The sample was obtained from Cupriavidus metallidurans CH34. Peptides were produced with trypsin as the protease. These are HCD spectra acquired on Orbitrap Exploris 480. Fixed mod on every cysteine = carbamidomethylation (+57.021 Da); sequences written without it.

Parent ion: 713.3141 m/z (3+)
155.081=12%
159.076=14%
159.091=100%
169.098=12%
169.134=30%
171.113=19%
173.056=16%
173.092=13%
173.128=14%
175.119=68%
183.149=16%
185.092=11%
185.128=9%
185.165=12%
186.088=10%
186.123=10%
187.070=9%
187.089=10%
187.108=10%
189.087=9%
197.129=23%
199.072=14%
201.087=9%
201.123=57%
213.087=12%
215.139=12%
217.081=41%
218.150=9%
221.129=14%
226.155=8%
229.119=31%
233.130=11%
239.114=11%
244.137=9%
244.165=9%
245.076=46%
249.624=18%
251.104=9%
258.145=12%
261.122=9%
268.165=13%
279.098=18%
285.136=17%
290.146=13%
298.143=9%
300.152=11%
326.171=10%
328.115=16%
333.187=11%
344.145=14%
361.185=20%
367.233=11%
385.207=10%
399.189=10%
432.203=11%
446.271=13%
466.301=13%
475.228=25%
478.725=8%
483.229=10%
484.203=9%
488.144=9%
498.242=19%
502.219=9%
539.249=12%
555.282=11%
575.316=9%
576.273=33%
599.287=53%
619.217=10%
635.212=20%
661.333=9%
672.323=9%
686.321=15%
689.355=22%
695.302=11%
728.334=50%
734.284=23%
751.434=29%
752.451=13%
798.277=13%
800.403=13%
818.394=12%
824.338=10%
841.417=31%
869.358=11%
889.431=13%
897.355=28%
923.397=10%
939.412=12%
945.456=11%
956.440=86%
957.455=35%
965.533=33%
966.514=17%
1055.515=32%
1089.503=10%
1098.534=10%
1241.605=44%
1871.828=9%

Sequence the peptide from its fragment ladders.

Neutral mass 2136.920 Da (precursor m/z 713.3141, 3+).

y ladder from the C-terminus, baseline water + proton = 19.018:
y1 175.119: +156.101 = R
y2 290.146: +115.027 = D
y3 361.185: +71.039 = A
y4 498.242: +137.057 = H
y5 599.287: +101.045 = T
y6 728.334: +129.047 = E
y7 841.417: +113.083 = L/I
y8 956.440: +115.023 = D
y9 1055.515: +99.075 = V
y10 1241.605: +186.090 = W
From the last y ion up to MH+: 896.32 = a gap that this step does not resolve

b series, N-terminal residue first, counted from a proton (1.007):
b2 261.122: +260.115 = a gap that may be L/I + M(+15.99), or P + Y (this step gives no order)
b ion 798.277: +537.155 = a gap that this step does not resolve
b ion 897.355: +99.078 = V

Combined: <260.115><537.155>VWVDLETHADR. These steps give only the mass of each gap. Any L could be I.

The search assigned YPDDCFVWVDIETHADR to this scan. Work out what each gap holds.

YP accounts for the 260.115 gap (calc. 260.116).
DDC[Carbamidomethyl]F accounts for the 537.155 gap (calc. 537.153).
Whole peptide: calculated 2136.921 Da, measured 2136.920.

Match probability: 0.99
Marked peaks: imm W 159.091; y(8) 956.440; y(1) 175.119; y(5) 599.287; y(6) 728.334; y(10) 1241.605; y(9) 1055.515; y(7) 841.417; b(7) 897.355; int(PDDCFV) 734.284; y(3) 361.185; int(PDDCF) 635.212; y(4) 498.242; y(4)^2 249.624; int(PDD) 328.115; y(2) 290.146; b(6) 798.277; y(15)^2 939.412; a(2) 233.130; y(5)^2 300.152; int(PDDC) 488.144; b(2) 261.122; y(8)^2 478.725
Likely co-fragmented peptide: SEM[Oxidation]CLILESLGIPVEVHHHEVAGQGQNEIGTR/5 at m/z 711.95, with b(2) 217.081; y(3) 333.187; y(4) 446.271; y(5) 575.316; y(6) 689.355